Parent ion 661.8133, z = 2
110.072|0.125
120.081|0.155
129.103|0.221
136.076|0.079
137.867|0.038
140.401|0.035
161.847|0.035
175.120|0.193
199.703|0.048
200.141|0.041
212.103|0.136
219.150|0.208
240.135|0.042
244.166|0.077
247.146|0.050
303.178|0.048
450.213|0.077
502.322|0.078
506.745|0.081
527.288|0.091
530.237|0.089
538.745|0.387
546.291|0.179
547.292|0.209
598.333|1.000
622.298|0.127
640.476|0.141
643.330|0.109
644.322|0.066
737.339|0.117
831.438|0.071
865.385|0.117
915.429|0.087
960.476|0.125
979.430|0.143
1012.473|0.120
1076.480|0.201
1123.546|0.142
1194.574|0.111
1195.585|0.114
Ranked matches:
1) FVPNQDATM(ox)QR: almost certain
Elemental formula: C55H87N17O19S | Theoretical neutral mass: 1321.6085 Da | Mass error: +2.7 ppm | Explained intensity: 36% | Backbone bonds with an ion: 7 of 10 | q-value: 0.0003 | Protein: Moesin/ezrin/radixin homolog 1 (Cdep, A8JQT5) | Organism: Drosophila melanogaster | Neutral mass: 1321.612 Da | Stretches of unproven order: F1-V2, Q5-D6, A7-T8
Fragment annotation: 175.120 = y1, 303.178 = y2, 450.213 = y3, 622.298 = y5, 865.385 = y7, 979.430 = y8, 1076.480 = y9, 538.745 = y9++, 247.146 = b2, 915.429 = y8-CH4SO, 506.745 = y9-CH4SO++, 530.237 = y9-NH3++, 219.150 = a2, 120.081 = immonium F

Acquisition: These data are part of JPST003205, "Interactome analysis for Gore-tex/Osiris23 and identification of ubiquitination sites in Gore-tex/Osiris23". Sample from Drosophila melanogaster. Peptides were generated by digestion with trypsin.